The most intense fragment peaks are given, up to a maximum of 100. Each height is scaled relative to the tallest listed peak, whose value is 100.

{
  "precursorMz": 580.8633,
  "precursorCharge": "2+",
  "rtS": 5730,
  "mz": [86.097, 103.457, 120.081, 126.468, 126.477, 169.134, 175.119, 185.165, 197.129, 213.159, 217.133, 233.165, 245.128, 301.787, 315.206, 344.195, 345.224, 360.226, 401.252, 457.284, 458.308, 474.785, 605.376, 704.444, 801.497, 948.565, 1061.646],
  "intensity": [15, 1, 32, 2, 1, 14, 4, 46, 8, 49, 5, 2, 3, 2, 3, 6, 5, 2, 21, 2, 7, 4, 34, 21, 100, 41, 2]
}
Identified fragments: 86.097 = imm L/I, 120.081 = imm F, 169.134 = int PV-CO, 175.119 = y1, 185.165 = a2, 197.129 = int PV, 213.159 = b2, 217.133 = int FP-CO, 245.128 = int FP, 344.195 = int FPV, 345.224 = y3, 360.226 = b3, 401.252 = y7 2+, 457.284 = b4, 458.308 = y4, 474.785 = y8 2+, 605.376 = y5, 704.444 = y6, 801.497 = y7, 948.565 = y8, 1061.646 = y9
Assignment: VLFPVFLGLR, firm
Elemental formula: C59H93N13O11
Share of listed intensity explained: 98%
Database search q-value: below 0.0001
Source protein: Aminopeptidase (SMACR_00380, A0A8S8ZP02)
Taxon: Sordaria macrospora

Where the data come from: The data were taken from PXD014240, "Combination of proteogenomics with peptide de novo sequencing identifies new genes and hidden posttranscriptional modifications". The sample originates from Sordaria macrospora. Sample details: strain: R19027 (wild type); genotype: wild type; genome: PRJNA391581; material: mycelium; time: 7 days; medium: BMM liquid medium; method: trypsin digestion, pH 8. Protease used: trypsin.